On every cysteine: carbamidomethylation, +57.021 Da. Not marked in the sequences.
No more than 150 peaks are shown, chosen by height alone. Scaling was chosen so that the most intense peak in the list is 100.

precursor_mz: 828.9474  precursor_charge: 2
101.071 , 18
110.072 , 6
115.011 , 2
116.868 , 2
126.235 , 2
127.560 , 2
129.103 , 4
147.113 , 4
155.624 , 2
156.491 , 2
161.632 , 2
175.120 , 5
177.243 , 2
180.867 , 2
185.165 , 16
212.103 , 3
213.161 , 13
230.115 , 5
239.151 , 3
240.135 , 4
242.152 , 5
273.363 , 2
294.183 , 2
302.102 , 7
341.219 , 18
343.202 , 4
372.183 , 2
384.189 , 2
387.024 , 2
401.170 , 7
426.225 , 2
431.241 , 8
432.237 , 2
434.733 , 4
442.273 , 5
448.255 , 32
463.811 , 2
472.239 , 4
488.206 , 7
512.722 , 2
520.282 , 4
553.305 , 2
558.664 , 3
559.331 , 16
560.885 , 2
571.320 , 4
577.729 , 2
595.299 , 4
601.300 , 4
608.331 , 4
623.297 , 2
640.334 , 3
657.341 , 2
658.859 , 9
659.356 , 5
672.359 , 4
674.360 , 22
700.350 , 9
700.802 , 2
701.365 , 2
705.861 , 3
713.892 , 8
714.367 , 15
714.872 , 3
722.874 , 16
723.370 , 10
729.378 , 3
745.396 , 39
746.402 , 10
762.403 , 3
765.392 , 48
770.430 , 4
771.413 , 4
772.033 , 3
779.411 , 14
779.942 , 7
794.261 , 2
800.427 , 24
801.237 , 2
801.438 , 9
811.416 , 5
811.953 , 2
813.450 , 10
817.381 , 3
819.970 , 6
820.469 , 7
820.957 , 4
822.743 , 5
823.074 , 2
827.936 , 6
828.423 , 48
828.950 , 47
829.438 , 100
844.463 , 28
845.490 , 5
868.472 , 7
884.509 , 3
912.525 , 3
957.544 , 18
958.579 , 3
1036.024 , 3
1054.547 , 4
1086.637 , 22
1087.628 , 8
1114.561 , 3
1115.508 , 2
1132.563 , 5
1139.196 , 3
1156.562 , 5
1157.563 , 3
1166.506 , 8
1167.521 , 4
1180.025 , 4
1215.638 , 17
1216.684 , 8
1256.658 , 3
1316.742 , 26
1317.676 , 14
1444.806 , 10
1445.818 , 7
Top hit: VLQTEELVAN(deam)KQQR (99%)
Mods: deamidation on N10; Formula: C70H121N21O25; Share of listed intensity explained: 37%; Bond coverage: 12 of 13; Organism: Homo sapiens; Neutral mass: 1655.880 Da
What each peak is: 175.120 y1, 431.241 y3, 559.331 y4, 674.360 y5, 745.396 y6, 844.463 y7, 957.544 y8, 1215.638 y10, 608.331 y10²⁺, 722.874 y12²⁺, 779.411 y13²⁺, 213.161 b2, 341.219 b3, 442.273 b4, 571.320 b5, 700.350 b6, 813.450 b7, 657.341 y5-NH3, 714.367 y12-NH3²⁺, 553.305 b5-H2O, 185.165 a2, 672.359 a6, 828.950 prec²⁺, 472.239 int(LQTE), 101.071 imm. Q, 714.872 y12-NH3²⁺ 13C, 723.370 y12²⁺ 13C, 746.402 y6 13C

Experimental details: Derived from Homo sapiens. Peptides were fragmented with HCD.